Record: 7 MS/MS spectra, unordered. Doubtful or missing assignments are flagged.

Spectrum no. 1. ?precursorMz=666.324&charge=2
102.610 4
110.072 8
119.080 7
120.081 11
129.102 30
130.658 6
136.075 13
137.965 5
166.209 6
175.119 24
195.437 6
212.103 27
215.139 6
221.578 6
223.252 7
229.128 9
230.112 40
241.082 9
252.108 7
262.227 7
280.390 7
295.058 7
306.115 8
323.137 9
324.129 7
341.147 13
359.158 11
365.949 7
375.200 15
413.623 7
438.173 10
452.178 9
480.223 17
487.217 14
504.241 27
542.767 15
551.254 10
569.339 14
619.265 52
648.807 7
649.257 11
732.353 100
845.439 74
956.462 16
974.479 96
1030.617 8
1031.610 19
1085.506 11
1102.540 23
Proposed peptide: GATQQ[+0.9840]ILDEAER (confidence 0.80); or GATQ[+0.9840]QILDEAER (confidence 0.15)
Marked peaks for the first candidate: 175.119: y1, 212.103: b3-H2O, 230.112: b3, 341.147: b4-NH3, 359.158: internal-TQQ[+0.9840], 375.200: y3, 487.217: b5, 504.241: y4, 542.767: y9-H2O++, 619.265: y5, 732.353: y6, 845.439: y7, 956.462: y8-H2O, 974.479: y8, 1085.506: y9-NH3, 1102.540: y9

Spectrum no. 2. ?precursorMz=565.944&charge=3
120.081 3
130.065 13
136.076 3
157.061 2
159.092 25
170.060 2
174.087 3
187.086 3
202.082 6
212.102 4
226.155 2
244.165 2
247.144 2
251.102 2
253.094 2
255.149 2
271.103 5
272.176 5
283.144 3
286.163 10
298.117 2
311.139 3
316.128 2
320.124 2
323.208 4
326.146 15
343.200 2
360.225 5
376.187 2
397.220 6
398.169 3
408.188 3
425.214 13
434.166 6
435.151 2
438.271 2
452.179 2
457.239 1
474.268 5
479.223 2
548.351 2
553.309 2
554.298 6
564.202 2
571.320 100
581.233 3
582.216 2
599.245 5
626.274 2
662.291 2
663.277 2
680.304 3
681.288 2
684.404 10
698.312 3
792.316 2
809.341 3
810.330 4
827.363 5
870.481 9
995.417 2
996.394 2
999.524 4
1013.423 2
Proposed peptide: NSSC[+57.0215]FVEWIPNNVK at M+2 (confidence 0.90)
Marked peaks: 120.081: imm F, 159.092: imm W, 174.087: a2, 202.082: b2, 212.102: internal-PN, 247.144: internal-FV, 271.103: b3-H2O, 286.163: y5++, 298.117: internal-EW-H2O, 316.128: internal-EW, 326.146: internal-PNN, 343.200: y3-NH3, 360.225: y3, 376.187: internal-FVE, 425.214: internal-PNNV, 457.239: y4-NH3, 474.268: y4, 554.298: y5-NH3, 571.320: y5, 684.404: y6, 870.481: y7, 999.524: y8

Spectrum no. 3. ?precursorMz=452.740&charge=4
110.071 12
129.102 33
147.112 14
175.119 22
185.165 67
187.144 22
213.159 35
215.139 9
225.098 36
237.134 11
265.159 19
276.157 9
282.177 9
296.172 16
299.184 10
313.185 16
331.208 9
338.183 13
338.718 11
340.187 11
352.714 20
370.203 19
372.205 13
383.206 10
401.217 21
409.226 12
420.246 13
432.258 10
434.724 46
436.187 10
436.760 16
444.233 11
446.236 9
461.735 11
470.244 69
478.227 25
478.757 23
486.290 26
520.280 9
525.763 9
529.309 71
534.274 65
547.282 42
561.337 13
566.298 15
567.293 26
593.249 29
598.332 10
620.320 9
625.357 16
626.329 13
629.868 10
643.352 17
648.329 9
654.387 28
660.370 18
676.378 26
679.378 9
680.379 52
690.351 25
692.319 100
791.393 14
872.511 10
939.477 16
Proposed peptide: LQALANEQAAAAHELEK at M+1 (confidence 0.50); or something unlisted (confidence 0.50)
Marked peaks: 110.071: imm H, 129.102: y1-H2O, 147.112: y1, 276.157: y2, 313.185: b3, 372.205: y3-NH3, 434.724: y8++, 461.735: y9-NH3++, 470.244: y9++, 525.763: y10-NH3++, 534.274: y10++, 939.477: b9

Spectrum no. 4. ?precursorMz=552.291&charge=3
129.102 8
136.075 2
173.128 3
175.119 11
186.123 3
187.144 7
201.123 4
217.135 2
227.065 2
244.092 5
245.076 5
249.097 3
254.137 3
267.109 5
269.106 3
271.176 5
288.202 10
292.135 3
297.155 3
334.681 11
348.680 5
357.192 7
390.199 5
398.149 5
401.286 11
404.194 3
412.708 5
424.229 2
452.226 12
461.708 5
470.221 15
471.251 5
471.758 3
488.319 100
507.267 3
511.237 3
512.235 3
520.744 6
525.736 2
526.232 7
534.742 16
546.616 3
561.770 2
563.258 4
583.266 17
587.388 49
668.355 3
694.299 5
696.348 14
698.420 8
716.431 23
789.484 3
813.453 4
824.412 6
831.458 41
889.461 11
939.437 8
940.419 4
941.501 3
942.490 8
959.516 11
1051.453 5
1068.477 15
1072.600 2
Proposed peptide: GKEHMIQN[+0.9840]EVSILR (confidence 0.99)
Marked peaks: 173.128: internal-SI-CO, 175.119: y1, 186.123: b2, 201.123: internal-SI, 227.065: internal-N[+0.9840]E-H2O, 244.092: internal-QN[+0.9840], 245.076: internal-N[+0.9840]E, 249.097: internal-EH-H2O, 267.109: internal-EH, 269.106: internal-HM, 271.176: y2-NH3, 288.202: y2, 292.135: b5++, 297.155: b3-H2O, 348.680: b6++, 398.149: internal-EHM, 401.286: y3, 404.194: b7-NH3++, 412.708: b7++, 424.229: a4, 452.226: b4, 461.708: b8-NH3++, 470.221: b8++, 488.319: y4, 511.237: internal-EHMI, 525.736: b9-H2O++, 526.232: b9-NH3++, 534.742: b9++, 546.616: parent-NH3+++, 583.266: b5, 587.388: y5, 668.355: a6, 696.348: b6, 698.420: y6-H2O, 716.431: y6, 813.453: y7-H2O, 824.412: b7, 831.458: y7, 939.437: b8, 941.501: y8-H2O, 942.490: y8-NH3, 959.516: y8, 1051.453: b9-NH3, 1068.477: b9, 1072.600: y9

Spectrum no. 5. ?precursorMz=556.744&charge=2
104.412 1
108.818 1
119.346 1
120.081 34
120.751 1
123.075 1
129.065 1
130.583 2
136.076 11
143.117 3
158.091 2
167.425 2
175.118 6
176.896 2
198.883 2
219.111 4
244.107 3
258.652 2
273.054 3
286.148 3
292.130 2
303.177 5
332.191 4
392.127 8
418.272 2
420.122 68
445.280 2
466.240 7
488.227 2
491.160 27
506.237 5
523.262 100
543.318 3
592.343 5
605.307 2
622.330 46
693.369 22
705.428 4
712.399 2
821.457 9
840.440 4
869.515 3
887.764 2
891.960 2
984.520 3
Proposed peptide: C[+39.9949]EFAVGYQR (confidence 0.75); or something unlisted (confidence 0.25)
Marked peaks: 120.081: imm F, 136.076: imm Y, 158.091: y1-NH3, 175.118: y1, 219.111: internal-FA, 273.054: b2, 286.148: y2-NH3, 292.130: internal-YQ, 303.177: y2, 392.127: a3, 420.122: b3, 466.240: y3, 491.160: b4, 506.237: y4-NH3, 523.262: y4, 605.307: y5-NH3, 622.330: y5, 693.369: y6, 840.440: y7

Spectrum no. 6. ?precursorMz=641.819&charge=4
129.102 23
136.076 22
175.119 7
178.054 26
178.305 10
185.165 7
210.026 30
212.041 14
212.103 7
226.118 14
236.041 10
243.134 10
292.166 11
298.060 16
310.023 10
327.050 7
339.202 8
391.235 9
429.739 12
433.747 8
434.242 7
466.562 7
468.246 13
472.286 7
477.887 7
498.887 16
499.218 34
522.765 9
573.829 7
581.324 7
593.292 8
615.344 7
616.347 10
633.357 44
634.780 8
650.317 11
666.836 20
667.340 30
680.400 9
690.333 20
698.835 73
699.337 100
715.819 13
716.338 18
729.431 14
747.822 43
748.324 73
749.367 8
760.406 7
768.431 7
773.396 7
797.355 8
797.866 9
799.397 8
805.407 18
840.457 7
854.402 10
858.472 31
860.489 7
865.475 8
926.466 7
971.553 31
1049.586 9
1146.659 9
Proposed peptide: YKVPQLEIVPNSAEERLHS[+79.9663]M[+15.9949]K (confidence 0.55); or YKVPQLEIVPNS[+79.9663]AEERLHSM[+15.9949]K (confidence 0.30); or something unlisted (confidence 0.15)
Marked peaks for the first candidate: 129.102: y1-H2O, 136.076: imm Y, 292.166: b2, 339.202: internal-PQL, 391.235: b3, 429.739: b7++, 468.246: internal-PQLE, 498.887: y12+++, 499.218: internal-PNSAE, 593.292: y10-H3PO4++, 616.347: b5, 650.317: y16+++, 680.400: internal-PQLEIV, 698.835: y12-H3PO4++, 699.337: y12-H3PO4++ M+1, 729.431: b6, 747.822: y12++, 748.324: y12++ M+1, 797.355: y13++, 840.457: b7-H2O, 858.472: b7, 971.553: b8

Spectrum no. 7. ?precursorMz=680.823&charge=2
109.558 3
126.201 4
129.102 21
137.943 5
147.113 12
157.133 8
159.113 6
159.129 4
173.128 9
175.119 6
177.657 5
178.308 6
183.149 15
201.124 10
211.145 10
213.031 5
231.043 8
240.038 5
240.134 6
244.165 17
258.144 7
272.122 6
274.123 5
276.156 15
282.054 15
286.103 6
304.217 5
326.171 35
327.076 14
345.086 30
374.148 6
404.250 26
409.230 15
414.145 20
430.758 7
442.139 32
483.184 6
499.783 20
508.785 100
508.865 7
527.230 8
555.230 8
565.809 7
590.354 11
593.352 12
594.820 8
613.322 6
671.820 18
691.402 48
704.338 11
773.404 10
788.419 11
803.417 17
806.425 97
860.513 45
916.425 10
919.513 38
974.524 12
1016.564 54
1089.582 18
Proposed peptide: C[+39.9949]SNPLDTSVKEK (confidence 0.75); or something unlisted (confidence 0.25)
Marked peaks: 129.102: y1-H2O, 147.113: y1, 183.149: internal-PL-CO, 211.145: internal-PL, 213.031: b2-H2O, 231.043: b2, 258.144: y2-H2O, 276.156: y2, 326.171: internal-PLD, 327.076: b3-H2O, 345.086: b3, 404.250: y3, 414.145: a4, 442.139: b4, 499.783: y9-H2O++, 508.785: y9++, 527.230: a5, 555.230: b5, 565.809: y10++, 590.354: y5, 613.322: internal-PLDTSV, 671.820: parent-H2O++, 691.402: y6, 788.419: y7-H2O, 806.425: y7, 919.513: y8, 1016.564: y9

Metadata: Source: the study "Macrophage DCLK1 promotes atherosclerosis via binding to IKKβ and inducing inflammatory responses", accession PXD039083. Derived from Homo sapiens. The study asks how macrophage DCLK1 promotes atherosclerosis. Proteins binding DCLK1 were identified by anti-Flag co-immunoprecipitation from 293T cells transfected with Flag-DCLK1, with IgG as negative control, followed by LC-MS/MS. The peptides come from proteins digested with trypsin. Fragment spectra were generated by HCD and measured on Q Exactive Plus.